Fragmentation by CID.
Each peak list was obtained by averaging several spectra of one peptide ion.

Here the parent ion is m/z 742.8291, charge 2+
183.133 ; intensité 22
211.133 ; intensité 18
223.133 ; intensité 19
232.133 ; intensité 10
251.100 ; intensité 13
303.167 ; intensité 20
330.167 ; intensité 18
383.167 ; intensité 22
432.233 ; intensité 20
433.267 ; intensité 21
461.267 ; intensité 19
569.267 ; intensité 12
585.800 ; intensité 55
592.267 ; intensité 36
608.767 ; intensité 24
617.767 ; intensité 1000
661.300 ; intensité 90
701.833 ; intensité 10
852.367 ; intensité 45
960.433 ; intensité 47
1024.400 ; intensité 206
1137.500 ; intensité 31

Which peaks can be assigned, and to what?
232.133 -> y2; 303.167 -> y3; 432.233 -> y4; 592.267 -> y5; 852.367 -> y7; 1024.400 -> y9; 1137.500 -> y10; 569.267 -> y10 2+; 617.767 -> y11 2+; 661.300 -> y12 2+; 251.100 -> b2; 608.767 -> y11-H2O 2+

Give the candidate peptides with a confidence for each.
YSPLGDM[+15.9949]LC[+57.0215]EAGR (0.99)

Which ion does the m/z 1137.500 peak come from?
The peak at m/z 1137.500 belongs to y10, i.e. the last 10 residues (LGDMLCEAGR), charge 1+.

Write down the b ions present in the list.
b2.